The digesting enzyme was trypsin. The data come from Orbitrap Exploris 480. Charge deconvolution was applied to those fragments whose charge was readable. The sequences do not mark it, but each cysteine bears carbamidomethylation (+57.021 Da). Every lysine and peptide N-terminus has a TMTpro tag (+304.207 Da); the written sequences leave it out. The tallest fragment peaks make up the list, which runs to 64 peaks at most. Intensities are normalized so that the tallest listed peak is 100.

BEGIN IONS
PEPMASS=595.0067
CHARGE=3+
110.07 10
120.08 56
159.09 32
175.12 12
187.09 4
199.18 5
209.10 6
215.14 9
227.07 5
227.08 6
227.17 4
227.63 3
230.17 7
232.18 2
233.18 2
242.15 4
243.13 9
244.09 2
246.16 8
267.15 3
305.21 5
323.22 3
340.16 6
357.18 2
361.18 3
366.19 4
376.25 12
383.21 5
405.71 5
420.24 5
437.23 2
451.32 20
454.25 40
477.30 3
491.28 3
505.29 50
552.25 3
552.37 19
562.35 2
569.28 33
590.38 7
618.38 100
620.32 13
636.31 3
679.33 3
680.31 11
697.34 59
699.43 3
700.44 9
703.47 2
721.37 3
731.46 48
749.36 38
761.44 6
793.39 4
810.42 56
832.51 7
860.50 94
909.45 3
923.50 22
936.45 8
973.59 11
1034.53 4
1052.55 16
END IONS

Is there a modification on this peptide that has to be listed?
The answer is no.

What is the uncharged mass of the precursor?
1781.998 Da, from (m/z − 1.00728) × 3.

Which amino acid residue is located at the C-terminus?
R, arginine.

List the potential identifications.
AELLEILQDAHAR
Probability correct: 99%
Alternatives: none

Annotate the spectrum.
175.12 = y1 +R, 246.16 = y2 +A, 383.21 = y3 +H, 454.25 = y4 +A, 227.63 = y4(2+), 569.28 = y5 +D, 697.34 = y6 +Q, 810.42 = y7 +L, 405.71 = y7(2+), 923.50 = y8 +I, 1052.55 = y9 +E, 376.25 = b1 +A, 505.29 = b2 +E, 618.38 = b3 +L, 731.46 = b4 +L, 860.50 = b5 +E, 973.59 = b6 +I, 366.19 = y3-17, 437.23 = y4-17, 552.25 = y5-17, 679.33 = y6-18, 680.31 = y6-17, 340.16 = y6-18(2+), 793.39 = y7-17, 1034.53 = y9-18, 477.30 = a2, 590.38 = a3, 703.47 = a4, 832.51 = a5, 199.18 = int LL-28, 209.10 = int AH, 215.14 = int EL-28, 227.17 = int LL, 242.15 = int LQ, 243.13 = int EL, 244.09 = int QD, 357.18 = int LQD, 110.07 = H immonium, 305.21 = cleaved tag

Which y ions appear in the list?
y1, y2, y3, y4, y5, y6, y7, y8 and y9.

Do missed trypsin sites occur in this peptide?
It has none.

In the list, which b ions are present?
b1, b2, b3, b4, b5 and b6.

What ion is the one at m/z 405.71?
m/z: 405.71 | Ion: y7(2+) | Description: the last 7 residues (LQDAHAR), charge 2+